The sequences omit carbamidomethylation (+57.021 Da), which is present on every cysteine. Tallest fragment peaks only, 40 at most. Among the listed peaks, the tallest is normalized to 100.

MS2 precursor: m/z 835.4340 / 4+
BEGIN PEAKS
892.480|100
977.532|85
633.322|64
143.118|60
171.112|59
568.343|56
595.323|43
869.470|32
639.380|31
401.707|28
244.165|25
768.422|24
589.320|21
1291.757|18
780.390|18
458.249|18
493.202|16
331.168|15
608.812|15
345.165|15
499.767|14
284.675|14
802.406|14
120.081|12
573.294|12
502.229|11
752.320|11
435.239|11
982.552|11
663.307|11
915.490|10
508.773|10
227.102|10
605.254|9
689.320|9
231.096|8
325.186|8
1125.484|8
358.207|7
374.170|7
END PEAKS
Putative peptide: WHHTFYNELRVAPEEHPVLLTEAPLNPK as its M+1 isotope (confidence 85%)
Modified residues: none; Elemental formula: C155H229N41O42; Theoretical neutral mass: 3336.7044 Da; Cleavages seen: 10 of 27; Observed mass: 3337.707 Da (M+1 peak); Order not shown by the fragments: W1-R10, V11-A12, P13-H16, P17-L19, P24-L25, P27-K28
What each peak is:
BEGIN PEAKS
892.480|100 (y(16)^2)
977.532|85 (y(18)^2)
633.322|64 (none)
143.118|60 (int(VA-CO))
171.112|59 (int(VA))
568.343|56 (y(5))
595.323|43 (y(16)^3)
869.470|32 (y(8))
639.380|31 (y(6))
401.707|28 (none)
244.165|25 (y(2))
768.422|24 (y(7))
589.320|21 (none)
1291.757|18 (y(12))
780.390|18 (none)
458.249|18 (none)
493.202|16 (int(PEEH))
331.168|15 (none)
608.812|15 (none)
345.165|15 (none)
499.767|14 (none)
284.675|14 (y(5)^2)
802.406|14 (none)
120.081|12 (immonium F)
573.294|12 (none)
502.229|11 (none)
752.320|11 (none)
435.239|11 (y(8)^2)
982.552|11 (y(9))
663.307|11 (none)
915.490|10 (none)
508.773|10 (none)
227.102|10 (int(PE))
605.254|9 (none)
689.320|9 (int(PEEHPV))
231.096|8 (int(TE))
325.186|8 (int(PLN))
1125.484|8 (none)
358.207|7 (y(3))
374.170|7 (none)
END PEAKS

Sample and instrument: The sample was prepared from Homo sapiens. Sample details: material: primary fallopian tube epithelial cells. Fragmented by HCD.